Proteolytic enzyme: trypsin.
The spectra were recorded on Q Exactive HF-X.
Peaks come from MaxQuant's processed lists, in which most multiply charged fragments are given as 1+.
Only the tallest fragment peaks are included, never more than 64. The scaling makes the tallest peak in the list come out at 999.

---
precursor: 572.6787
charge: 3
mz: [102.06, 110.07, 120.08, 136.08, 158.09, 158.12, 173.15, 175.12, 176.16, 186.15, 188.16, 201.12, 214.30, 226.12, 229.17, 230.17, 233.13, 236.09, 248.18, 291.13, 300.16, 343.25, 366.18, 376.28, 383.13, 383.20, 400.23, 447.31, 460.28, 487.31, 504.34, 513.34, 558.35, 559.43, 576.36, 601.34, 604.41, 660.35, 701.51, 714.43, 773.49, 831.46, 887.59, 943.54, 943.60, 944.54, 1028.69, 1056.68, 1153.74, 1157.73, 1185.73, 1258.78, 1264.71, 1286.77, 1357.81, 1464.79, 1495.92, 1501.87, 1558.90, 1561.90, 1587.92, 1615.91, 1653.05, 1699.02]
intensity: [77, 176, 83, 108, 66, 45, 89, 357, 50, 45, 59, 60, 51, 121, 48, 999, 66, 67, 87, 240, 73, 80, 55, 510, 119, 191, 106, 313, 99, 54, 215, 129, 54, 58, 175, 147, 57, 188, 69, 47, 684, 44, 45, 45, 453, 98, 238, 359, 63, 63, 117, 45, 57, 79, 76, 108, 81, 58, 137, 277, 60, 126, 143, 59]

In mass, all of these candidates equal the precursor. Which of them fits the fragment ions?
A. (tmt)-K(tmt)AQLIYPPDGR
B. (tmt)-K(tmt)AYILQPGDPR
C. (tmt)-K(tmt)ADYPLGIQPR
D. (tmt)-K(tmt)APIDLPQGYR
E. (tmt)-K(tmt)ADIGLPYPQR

Pick E, (tmt)-K(tmt)ADIGLPYPQR. b and y ions matched in the spectrum: 1 for A, 1 for B, 4 for C, 1 for D and 8 for E.

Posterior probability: 0.99
Peak assignments: 136.08 (immonium Y) | 158.09 (y1-17) | 175.12 (y1) | 230.17 (intact tag) | 300.16 (internal ADI) | 383.20 (y3-17) | 400.23 (y3) | 559.43 (a1) | 660.35 (y5) | 773.49 (b3) | 943.54 (y8) | 943.60 (b5) | 1028.69 (a6) | 1056.68 (b6) | 1153.74 (b7)